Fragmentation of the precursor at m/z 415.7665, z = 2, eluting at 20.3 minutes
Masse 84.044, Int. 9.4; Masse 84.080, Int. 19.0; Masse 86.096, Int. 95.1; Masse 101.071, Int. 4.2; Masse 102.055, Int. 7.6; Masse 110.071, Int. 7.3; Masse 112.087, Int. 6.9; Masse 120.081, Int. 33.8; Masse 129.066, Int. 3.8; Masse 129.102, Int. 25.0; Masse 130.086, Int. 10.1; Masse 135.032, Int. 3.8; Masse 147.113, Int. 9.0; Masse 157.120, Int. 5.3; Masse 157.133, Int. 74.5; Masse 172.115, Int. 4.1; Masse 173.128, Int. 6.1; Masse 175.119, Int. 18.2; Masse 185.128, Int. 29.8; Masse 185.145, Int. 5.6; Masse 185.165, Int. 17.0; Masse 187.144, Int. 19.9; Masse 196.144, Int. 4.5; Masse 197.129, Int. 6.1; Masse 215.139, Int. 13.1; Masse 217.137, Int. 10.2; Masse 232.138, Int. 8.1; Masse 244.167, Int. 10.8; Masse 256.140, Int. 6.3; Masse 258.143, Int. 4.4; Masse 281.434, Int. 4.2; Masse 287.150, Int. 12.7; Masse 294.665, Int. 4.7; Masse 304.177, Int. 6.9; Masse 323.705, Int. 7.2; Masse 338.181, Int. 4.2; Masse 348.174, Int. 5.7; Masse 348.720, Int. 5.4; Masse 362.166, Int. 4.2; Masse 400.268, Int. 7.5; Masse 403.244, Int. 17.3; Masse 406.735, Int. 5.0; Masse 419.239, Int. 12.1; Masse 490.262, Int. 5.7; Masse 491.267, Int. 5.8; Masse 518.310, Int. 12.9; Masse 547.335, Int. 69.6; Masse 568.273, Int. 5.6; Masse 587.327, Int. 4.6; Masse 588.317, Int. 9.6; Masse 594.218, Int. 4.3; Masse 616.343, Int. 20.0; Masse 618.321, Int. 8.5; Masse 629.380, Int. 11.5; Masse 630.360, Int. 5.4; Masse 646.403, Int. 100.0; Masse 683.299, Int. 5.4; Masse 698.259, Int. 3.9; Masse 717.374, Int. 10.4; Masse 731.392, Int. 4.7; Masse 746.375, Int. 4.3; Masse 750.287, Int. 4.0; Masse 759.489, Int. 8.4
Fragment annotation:
  147.11 y1 +K
  244.17 y2 +P
  400.27 y3 +R
  547.34 y4 +F
  646.40 y5 +V
  323.71 y5++
  759.49 y6 +L
  185.13 b2 +AL
  129.10 y1-H2O
  130.09 y1-NH3
  629.38 y5-NH3
  157.13 a2
  304.18 FR internal
  403.24 VFR internal
  84.08 immonium K-NH3
  86.10 immonium L/I
  112.09 immonium R-NH3
  120.08 immonium F
Best match: ALVFRPK (prob. 99%)
Precursor error: +1.2 ppm
Cleavages seen: 6 of 6
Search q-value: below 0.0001
Source protein: Serine hydroxymethyltransferase (TGME49_234190, S8G5B9)
Position in protein: 318-324
Neutral mass: 829.518 Da
Residues whose order the peaks leave open: none

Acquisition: In terms of species, the sample is from Toxoplasma gondii ME49. Recorded for this sample: strain: ME49; extract: in-gel tryptic digest. Protein digestion was performed with trypsin. Measurements were performed with Orbitrap Eclipse as the instrument.